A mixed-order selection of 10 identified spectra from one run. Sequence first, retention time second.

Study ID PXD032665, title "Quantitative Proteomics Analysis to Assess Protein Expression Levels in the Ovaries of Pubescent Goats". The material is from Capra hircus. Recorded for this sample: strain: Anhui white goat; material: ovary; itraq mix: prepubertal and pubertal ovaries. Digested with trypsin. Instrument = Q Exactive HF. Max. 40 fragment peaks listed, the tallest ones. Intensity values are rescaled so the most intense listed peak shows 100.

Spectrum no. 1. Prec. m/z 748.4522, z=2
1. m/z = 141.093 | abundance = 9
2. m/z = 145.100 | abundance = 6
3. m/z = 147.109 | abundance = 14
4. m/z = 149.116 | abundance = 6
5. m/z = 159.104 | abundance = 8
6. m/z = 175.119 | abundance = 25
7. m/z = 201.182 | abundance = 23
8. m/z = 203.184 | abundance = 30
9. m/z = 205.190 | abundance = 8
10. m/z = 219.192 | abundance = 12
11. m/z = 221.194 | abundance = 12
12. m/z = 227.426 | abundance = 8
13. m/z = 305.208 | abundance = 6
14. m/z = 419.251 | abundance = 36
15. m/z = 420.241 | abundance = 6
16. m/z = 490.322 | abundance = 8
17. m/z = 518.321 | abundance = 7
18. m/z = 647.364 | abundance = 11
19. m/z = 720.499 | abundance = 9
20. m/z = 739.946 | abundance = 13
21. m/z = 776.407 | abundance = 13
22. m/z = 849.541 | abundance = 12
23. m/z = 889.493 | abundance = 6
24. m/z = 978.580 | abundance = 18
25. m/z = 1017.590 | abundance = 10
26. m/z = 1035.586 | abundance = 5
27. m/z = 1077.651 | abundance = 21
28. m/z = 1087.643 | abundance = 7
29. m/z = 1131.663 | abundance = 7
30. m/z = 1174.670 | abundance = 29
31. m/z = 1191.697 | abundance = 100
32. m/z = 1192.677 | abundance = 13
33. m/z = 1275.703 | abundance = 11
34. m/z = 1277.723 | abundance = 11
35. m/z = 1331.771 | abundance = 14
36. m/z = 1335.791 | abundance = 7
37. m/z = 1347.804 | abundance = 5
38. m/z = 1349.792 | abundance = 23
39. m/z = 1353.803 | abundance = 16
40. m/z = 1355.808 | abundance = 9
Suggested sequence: (+304.21)-NVEELK(+304.21)R
Probability correct: 99%
Not ruled out: none close
Ion assignments: 175.119 -> y1; 419.251 -> b1; 490.322 -> a2; 518.321 -> b2; 647.364 -> b3; 720.499 -> y3; 739.946 -> prec-NH3^2; 776.407 -> b4; 849.541 -> y4; 889.493 -> b5; 978.580 -> y5; 1077.651 -> y6
RT (min): 26.7

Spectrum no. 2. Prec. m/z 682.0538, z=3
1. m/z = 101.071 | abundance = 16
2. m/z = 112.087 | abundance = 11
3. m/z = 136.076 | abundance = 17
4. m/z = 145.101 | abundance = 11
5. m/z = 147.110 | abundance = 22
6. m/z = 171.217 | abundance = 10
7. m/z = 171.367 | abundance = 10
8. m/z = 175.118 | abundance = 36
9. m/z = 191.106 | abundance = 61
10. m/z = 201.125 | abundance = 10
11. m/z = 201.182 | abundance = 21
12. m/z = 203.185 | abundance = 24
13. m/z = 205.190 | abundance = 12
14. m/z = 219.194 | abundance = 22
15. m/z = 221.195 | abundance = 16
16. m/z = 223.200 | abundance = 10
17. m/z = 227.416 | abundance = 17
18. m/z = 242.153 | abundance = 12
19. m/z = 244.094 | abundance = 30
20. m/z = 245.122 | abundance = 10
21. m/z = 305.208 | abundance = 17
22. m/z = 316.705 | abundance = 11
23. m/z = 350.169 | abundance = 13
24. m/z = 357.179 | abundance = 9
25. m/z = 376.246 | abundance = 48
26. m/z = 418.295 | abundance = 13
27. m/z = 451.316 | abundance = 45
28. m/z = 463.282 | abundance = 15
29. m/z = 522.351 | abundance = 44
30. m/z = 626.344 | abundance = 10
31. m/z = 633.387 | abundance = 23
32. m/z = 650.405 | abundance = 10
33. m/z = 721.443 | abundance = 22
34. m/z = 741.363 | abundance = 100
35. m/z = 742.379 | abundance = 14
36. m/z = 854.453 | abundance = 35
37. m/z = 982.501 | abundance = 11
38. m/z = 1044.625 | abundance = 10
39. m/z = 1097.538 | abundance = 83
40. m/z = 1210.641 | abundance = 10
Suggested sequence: (+304.21)-ASYDLQDLLAQAK(+304.21)
Probability correct: 99%
Not ruled out: none close
Ion assignments: 101.071 -> immonium Q; 136.076 -> immonium Y; 305.208 -> tag ion; 376.246 -> b1; 451.316 -> y1; 463.282 -> b2; 522.351 -> y2; 626.344 -> b3; 633.387 -> y3-NH3; 650.405 -> y3; 721.443 -> y4; 741.363 -> b4; 854.453 -> b5; 982.501 -> b6; 1044.625 -> y7-H2O; 1097.538 -> b7; 1210.641 -> b8
RT (min): 52.5

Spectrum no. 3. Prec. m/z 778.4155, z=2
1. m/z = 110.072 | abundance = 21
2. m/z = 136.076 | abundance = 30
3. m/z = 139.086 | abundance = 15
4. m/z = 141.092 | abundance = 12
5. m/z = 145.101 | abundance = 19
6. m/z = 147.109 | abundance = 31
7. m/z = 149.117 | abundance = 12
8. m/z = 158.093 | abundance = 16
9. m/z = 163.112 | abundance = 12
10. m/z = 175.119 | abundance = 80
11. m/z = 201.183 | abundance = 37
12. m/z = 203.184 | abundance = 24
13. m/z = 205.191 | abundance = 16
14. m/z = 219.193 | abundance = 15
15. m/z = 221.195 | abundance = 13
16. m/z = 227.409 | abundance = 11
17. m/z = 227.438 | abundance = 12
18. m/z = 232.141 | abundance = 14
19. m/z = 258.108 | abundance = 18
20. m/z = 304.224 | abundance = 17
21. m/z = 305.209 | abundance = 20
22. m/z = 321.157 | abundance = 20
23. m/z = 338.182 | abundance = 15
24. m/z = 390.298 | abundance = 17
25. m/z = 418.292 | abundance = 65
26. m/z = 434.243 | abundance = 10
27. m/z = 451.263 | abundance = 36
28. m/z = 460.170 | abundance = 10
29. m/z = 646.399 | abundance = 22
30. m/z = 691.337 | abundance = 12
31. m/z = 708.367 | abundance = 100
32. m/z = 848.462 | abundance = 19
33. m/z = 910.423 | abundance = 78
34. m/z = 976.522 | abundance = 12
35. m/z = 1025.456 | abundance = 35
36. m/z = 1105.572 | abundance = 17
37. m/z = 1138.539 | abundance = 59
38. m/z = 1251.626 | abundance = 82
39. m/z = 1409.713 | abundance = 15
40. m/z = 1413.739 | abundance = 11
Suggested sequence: (+304.21)-LLDSDQELYR
Probability correct: 99%
Not ruled out: none close
Ion assignments: 136.076 -> immonium Y; 158.093 -> y1-NH3; 175.119 -> y1; 258.108 -> internal QE; 321.157 -> y2-NH3; 338.182 -> y2; 390.298 -> a1; 418.292 -> b1; 434.243 -> y3-NH3; 451.263 -> y3; 460.170 -> internal SDQE; 646.399 -> b3; 691.337 -> y5-NH3; 708.367 -> y5; 848.462 -> b5; 910.423 -> y7; 976.522 -> b6; 1025.456 -> y8; 1105.572 -> b7; 1138.539 -> y9
RT (min): 42.4

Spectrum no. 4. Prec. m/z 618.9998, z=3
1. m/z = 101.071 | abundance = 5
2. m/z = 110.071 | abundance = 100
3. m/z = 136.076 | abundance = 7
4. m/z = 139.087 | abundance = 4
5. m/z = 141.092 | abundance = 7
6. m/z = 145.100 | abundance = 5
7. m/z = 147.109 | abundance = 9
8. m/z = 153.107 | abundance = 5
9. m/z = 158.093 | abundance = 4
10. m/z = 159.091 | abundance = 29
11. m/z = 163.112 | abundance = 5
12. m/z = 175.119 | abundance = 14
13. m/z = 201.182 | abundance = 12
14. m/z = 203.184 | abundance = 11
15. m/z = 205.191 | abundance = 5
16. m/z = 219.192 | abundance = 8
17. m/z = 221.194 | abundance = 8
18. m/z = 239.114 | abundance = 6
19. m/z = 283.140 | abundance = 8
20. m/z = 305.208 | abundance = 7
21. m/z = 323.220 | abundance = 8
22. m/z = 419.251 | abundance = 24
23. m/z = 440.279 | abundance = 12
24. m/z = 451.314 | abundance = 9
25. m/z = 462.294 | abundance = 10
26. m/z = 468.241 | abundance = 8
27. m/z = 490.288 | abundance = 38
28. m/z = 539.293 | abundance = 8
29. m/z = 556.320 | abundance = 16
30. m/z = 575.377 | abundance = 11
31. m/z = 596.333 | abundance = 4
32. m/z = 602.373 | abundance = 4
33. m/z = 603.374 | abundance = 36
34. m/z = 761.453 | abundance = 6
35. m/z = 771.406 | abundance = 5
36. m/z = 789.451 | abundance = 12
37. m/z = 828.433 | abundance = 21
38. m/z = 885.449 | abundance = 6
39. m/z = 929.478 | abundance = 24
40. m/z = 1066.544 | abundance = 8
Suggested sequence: (+304.21)-NALWHTGNTPGQVR
Probability correct: 99%
Not ruled out: none close
Ion assignments: 101.071 -> immonium Q; 110.071 -> immonium H; 158.093 -> y1-NH3; 159.091 -> immonium W; 175.119 -> y1; 239.114 -> internal HT; 283.140 -> internal PGQ; 419.251 -> b1; 462.294 -> a2; 490.288 -> b2; 539.293 -> y5-NH3; 556.320 -> y5; 575.377 -> a3; 603.374 -> b3; 761.453 -> a4; 771.406 -> y7; 789.451 -> b4; 828.433 -> y8; 929.478 -> y9; 1066.544 -> y10
RT (min): 31.6

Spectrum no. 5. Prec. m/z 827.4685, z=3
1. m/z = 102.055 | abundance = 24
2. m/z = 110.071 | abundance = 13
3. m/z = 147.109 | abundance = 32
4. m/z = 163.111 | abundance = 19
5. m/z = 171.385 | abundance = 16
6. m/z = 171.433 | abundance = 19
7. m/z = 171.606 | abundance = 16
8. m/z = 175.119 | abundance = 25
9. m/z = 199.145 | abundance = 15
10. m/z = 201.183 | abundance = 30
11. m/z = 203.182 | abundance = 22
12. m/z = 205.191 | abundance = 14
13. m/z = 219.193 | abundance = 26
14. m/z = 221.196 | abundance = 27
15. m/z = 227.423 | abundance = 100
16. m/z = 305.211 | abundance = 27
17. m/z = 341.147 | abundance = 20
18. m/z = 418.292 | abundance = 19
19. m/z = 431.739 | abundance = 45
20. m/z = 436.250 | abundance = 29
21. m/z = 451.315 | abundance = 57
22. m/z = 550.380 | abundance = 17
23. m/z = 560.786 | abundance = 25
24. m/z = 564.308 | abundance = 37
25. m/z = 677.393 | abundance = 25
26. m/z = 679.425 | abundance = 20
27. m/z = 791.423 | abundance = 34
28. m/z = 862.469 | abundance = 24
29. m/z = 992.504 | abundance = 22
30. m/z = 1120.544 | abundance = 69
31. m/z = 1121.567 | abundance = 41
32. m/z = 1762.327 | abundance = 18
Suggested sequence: (+304.21)-MQINAEEVVVGDLVEVK(+304.21)
Probability correct: 99%
Not ruled out: none close
Ion assignments: 102.055 -> immonium E; 305.211 -> tag ion; 436.250 -> b1; 451.315 -> y1; 550.380 -> y2; 564.308 -> b2; 677.393 -> b3; 679.425 -> y3; 862.469 -> b5; 1120.544 -> b7
RT (min): 56.3

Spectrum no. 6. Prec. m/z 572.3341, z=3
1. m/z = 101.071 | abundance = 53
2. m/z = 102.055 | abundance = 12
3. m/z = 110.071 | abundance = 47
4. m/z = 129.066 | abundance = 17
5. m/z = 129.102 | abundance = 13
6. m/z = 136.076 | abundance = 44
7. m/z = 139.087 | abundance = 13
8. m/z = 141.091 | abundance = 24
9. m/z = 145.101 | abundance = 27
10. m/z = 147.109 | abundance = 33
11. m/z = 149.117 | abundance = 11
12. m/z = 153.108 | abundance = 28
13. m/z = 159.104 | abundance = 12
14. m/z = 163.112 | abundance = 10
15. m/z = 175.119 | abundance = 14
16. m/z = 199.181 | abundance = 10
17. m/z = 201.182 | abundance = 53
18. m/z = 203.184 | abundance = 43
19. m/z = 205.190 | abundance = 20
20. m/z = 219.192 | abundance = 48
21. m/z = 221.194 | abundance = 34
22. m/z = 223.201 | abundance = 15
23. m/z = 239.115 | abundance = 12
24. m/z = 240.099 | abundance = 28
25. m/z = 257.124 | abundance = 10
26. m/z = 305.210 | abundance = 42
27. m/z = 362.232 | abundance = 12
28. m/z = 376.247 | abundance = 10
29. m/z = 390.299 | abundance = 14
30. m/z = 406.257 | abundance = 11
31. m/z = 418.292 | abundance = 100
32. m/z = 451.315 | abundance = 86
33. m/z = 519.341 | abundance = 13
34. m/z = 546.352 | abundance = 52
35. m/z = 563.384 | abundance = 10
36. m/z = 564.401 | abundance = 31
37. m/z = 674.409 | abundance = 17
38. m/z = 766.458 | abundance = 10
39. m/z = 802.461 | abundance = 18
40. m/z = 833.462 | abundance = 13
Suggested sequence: (+304.21)-IQQQFSDLK(+304.21)
Probability correct: 99%
Not ruled out: none close
Ion assignments: 101.071 -> immonium Q; 305.210 -> tag ion; 390.299 -> a1; 418.292 -> b1; 451.315 -> y1; 546.352 -> b2; 564.401 -> y2; 674.409 -> b3; 766.458 -> y4; 802.461 -> b4
RT (min): 41.1

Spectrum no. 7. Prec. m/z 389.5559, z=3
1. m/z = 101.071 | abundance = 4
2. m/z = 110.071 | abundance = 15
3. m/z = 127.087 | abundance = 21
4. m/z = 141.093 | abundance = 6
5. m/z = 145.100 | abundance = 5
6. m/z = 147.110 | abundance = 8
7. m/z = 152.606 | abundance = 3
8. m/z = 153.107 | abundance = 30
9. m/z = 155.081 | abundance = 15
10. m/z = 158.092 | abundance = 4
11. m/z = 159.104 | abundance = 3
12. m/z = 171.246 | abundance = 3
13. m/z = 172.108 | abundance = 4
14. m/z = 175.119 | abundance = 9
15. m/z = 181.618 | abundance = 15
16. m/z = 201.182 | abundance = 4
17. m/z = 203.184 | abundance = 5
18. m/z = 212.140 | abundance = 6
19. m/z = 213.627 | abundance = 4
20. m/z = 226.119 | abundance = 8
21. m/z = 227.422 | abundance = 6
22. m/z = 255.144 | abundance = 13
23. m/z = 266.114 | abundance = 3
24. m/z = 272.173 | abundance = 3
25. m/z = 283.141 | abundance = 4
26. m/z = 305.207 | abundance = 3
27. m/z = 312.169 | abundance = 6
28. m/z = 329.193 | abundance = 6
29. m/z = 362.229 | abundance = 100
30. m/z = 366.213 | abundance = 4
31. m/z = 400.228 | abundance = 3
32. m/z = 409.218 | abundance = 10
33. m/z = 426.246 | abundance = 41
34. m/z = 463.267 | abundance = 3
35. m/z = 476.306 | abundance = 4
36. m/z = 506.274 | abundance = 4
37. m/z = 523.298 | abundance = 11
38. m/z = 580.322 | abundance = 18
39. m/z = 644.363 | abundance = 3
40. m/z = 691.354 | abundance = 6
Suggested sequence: (+304.21)-GPQGPPGPR
Probability correct: 99%
Not ruled out: none close
Ion assignments: 101.071 -> immonium Q; 127.087 -> internal GP-CO; 155.081 -> internal GP; 158.092 -> y1-NH3; 175.119 -> y1; 213.627 -> y4^2; 226.119 -> internal PQ; 255.144 -> y2-NH3; 272.173 -> y2; 283.141 -> internal PQG; 312.169 -> y3-NH3; 329.193 -> y3; 409.218 -> y4-NH3; 426.246 -> y4; 506.274 -> y5-NH3; 523.298 -> y5; 580.322 -> y6; 644.363 -> b4; 691.354 -> y7-NH3
RT (min): 21.3

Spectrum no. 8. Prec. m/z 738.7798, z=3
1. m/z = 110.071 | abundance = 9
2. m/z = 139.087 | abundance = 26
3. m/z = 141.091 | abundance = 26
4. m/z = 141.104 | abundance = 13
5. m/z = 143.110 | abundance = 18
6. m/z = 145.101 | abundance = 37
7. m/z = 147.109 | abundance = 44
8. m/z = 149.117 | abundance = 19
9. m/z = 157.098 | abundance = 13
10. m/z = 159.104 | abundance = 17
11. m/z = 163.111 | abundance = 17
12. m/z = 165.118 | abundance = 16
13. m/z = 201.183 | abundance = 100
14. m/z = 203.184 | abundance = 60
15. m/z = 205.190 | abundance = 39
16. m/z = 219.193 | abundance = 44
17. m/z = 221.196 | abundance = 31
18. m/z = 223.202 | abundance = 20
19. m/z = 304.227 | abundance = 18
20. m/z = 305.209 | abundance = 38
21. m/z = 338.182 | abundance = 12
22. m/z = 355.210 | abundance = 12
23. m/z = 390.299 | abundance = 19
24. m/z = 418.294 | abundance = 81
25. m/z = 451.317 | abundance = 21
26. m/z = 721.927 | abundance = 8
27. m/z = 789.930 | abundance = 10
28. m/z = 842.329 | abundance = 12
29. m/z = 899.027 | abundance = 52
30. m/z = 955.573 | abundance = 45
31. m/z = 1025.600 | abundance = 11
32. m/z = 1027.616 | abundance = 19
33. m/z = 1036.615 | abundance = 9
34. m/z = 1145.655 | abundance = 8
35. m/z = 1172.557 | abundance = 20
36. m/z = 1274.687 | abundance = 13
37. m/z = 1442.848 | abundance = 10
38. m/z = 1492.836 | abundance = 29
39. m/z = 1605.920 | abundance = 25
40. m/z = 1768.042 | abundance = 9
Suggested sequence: (+304.21)-IPTRPFEEGK(+304.21)K(+304.21)
Probability correct: 99%
Not ruled out: none close
Ion assignments: 355.210 -> internal PTR; 390.299 -> a1; 418.294 -> b1; 451.317 -> y1; 721.927 -> y7^2; 899.027 -> y10^2; 1145.655 -> b7; 1274.687 -> b8; 1442.848 -> y7
RT (min): 31.3

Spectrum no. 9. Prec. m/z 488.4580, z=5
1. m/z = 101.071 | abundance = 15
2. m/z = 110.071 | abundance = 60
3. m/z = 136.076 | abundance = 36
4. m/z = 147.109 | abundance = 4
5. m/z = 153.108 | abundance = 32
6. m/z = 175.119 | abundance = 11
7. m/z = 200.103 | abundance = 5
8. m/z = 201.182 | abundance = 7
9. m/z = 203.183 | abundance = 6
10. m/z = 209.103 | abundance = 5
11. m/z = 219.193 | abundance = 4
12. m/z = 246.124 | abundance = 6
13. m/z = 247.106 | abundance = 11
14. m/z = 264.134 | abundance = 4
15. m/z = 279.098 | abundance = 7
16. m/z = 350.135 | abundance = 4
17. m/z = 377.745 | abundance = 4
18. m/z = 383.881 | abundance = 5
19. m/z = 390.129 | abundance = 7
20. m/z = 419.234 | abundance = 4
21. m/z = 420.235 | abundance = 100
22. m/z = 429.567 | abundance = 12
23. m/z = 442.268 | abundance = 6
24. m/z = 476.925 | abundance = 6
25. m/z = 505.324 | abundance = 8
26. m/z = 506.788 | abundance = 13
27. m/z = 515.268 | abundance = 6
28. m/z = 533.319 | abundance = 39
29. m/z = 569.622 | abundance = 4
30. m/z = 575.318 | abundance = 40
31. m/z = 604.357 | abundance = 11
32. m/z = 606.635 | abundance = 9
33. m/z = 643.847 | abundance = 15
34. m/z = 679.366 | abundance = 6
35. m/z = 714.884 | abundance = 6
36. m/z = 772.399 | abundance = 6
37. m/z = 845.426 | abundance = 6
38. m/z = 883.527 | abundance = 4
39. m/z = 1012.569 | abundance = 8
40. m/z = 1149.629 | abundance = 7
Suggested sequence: (+304.21)-DLAQYDAAHHEEFK(+304.21)R
Probability correct: 99%
Not ruled out: none close
Ion assignments: 101.071 -> immonium Q; 110.071 -> immonium H; 136.076 -> immonium Y; 175.119 -> y1; 200.103 -> internal AQ; 209.103 -> internal AH; 279.098 -> internal YD; 350.135 -> internal YDA; 377.745 -> y3^2; 383.881 -> y6^3; 420.235 -> b1; 429.567 -> y7^3; 442.268 -> y4^2; 476.925 -> y9^3; 505.324 -> a2; 506.788 -> y5^2; 515.268 -> y10^3; 533.319 -> b2; 569.622 -> y11^3; 575.318 -> y6^2; 604.357 -> b3; 643.847 -> y7^2; 679.366 -> y8^2; 714.884 -> y9^2; 772.399 -> y10^2; 883.527 -> y4; 1012.569 -> y5; 1149.629 -> y6
RT (min): 28.7

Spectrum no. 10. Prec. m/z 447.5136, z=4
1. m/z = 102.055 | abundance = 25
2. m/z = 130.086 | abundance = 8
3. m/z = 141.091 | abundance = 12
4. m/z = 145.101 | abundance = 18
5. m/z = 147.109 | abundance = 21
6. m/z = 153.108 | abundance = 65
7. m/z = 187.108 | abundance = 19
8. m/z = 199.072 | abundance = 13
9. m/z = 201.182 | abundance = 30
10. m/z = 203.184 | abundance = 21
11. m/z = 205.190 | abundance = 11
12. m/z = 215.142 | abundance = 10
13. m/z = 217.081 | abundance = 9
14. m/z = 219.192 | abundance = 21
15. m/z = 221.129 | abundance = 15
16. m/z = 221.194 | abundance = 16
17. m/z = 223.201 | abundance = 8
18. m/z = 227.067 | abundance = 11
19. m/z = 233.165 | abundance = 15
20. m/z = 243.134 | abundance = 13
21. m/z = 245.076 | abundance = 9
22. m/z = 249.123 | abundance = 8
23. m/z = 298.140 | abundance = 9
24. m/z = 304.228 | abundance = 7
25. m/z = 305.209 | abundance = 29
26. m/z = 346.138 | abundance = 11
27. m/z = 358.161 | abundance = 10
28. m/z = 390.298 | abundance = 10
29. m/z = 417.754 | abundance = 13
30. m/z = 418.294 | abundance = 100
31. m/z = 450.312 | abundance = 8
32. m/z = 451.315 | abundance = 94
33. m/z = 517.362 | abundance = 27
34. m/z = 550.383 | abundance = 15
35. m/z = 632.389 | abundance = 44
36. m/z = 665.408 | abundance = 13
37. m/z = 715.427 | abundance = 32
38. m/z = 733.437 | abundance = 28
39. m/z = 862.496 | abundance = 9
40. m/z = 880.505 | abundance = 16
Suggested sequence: (+304.21)-LVDTFLEDVK(+304.21)
Probability correct: 99%
Not ruled out: none close
Ion assignments: 102.055 -> immonium E; 199.072 -> internal DT-H2O; 217.081 -> internal DT; 227.067 -> internal ED-H2O; 243.134 -> internal LE; 245.076 -> internal ED; 249.123 -> internal TF; 305.209 -> tag ion; 358.161 -> internal LED; 390.298 -> a1; 418.294 -> b1; 451.315 -> y1; 517.362 -> b2; 550.383 -> y2; 632.389 -> b3; 665.408 -> y3; 715.427 -> b4-H2O; 733.437 -> b4; 862.496 -> b5-H2O; 880.505 -> b5
RT (min): 57.4